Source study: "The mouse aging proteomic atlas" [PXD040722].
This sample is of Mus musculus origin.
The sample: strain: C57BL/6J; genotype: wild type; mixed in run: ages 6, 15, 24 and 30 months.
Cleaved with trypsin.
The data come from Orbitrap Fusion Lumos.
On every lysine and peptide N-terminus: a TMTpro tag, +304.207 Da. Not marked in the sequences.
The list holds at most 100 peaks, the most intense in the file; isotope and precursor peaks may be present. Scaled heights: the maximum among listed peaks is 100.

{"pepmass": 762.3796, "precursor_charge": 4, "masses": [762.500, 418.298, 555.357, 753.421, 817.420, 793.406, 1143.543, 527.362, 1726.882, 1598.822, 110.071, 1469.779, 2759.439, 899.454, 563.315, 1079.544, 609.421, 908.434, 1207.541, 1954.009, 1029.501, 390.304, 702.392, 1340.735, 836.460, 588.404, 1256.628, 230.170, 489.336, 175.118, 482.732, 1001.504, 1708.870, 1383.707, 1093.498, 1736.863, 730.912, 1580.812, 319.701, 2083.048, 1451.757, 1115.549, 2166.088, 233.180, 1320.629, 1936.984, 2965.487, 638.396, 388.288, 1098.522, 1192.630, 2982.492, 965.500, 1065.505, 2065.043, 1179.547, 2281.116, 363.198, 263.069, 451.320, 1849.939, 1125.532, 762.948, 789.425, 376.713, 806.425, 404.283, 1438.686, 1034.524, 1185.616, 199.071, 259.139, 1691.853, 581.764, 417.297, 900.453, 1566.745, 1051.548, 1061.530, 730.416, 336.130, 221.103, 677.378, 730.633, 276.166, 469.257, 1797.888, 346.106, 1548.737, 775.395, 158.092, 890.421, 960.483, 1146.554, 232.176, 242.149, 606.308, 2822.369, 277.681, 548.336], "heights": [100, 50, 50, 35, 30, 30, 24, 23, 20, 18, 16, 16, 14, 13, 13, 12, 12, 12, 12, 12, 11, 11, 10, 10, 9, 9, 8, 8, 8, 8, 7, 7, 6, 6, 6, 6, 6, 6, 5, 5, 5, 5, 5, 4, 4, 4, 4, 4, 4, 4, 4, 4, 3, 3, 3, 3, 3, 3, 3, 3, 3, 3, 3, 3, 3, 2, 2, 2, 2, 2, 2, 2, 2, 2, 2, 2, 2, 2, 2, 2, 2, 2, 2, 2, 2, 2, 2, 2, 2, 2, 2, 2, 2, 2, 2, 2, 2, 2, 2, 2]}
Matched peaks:
imm H 110.071
y1-NH3 158.092
y1 175.118
int LQ 242.149
y2-NH3 259.139
int M(+15.99)D 263.069
y2 276.166
y3 363.198
a1 390.304
b1 418.298
b5²⁺ 482.732
a2 527.362
int KD 548.336
b2 555.357
y5 563.315
b3-CH4SO 638.396
int EKD 677.378
b3 702.392
b4-CH4SO 753.421
y7-H2O 775.395
a4 789.425
y7 793.406
int EEKD 806.425
b4 817.420
y8-H2O 890.421
b5-CH4SO 900.453
y8 908.434
b6-CH4SO 1029.501
b12-NH3²⁺ 1061.530
a6 1065.505
b6 1093.498
y16²⁺ 1115.549
b7-CH4SO 1143.543
a7 1179.547
b7 1207.541
b8-CH4SO 1256.628
b8 1320.629
y9 1340.735
y10-H2O 1451.757
y10 1469.779
y11-H2O 1580.812
y11 1598.822
y12-H2O 1708.870
y12 1726.882
y14-NH3 1936.984
y14 1954.009
y15-H2O 2065.043
y15 2083.048
y16-CH4SO 2166.088
y17-CH4SO 2281.116
First choice: LHM(+15.99)DM(+15.99)ENLQEEKDTEISSTR, probability 0.99
Theoretical neutral mass: 3045.4880 Da
Backbone bonds with an ion: 17 of 19
Measured neutral mass: 3045.489 Da
Order not shown by the fragments: T14-E15, I16-S17